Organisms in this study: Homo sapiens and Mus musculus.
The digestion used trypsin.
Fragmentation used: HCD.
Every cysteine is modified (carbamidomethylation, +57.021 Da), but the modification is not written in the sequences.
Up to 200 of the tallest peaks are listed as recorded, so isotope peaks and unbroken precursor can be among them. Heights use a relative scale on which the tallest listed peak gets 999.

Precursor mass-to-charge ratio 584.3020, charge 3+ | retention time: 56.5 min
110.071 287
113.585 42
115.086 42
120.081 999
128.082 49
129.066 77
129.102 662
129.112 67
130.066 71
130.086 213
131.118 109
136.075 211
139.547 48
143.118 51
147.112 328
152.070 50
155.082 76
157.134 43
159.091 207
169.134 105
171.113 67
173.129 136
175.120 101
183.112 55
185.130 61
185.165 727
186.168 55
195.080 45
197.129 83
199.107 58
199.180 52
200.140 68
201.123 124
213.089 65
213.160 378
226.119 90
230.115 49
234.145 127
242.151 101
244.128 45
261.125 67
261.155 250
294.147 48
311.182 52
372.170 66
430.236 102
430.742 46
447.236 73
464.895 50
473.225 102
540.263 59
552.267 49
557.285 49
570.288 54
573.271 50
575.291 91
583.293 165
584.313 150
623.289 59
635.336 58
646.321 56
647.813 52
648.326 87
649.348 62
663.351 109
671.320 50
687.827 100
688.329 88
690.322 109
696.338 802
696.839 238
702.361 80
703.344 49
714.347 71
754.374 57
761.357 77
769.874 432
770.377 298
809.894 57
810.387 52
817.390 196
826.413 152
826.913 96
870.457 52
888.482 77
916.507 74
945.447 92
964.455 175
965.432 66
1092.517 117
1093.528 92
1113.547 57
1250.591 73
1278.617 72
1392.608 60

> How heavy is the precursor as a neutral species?
(m/z − 1.00728) × 3 = 1749.884 Da.

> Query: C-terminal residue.
Lysine [K].

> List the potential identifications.
1. VLFPGRDYIDQWNK (99%)

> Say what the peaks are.
| m/z | ion |
|---|---|
| 120.081 | imm(F) |
| 129.102 | y1-18 |
| 129.112 | imm(R) |
| 130.086 | y1-17 |
| 136.075 | imm(Y) |
| 147.112 | y1 |
| 155.082 | int(PG) |
| 159.091 | imm(W) |
| 185.165 | a2 |
| 186.168 | a2 13C |
| 213.160 | b2 |
| 244.128 | y2-17 |
| 261.155 | y2 |
| 311.182 | int(PGR) |
| 447.236 | y3 |
| 557.285 | y4-18 |
| 575.291 | y4 |
| 647.813 | y10(2+) |
| 687.827 | y11-17(2+) |
| 688.329 | y11-17(2+) 13C |
| 690.322 | y5 |
| 696.338 | y11(2+) |
| 696.839 | y11(2+) 13C |
| 702.361 | int(PGRDYI) |
| 761.357 | y12-17(2+) |
| 769.874 | y12(2+) |
| 770.377 | y12(2+) 13C |
| 826.413 | y13(2+) |
| 826.913 | y13(2+) 13C |

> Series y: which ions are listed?
y1, y2, y3, y4, y5, y10, y11, y12 and y13.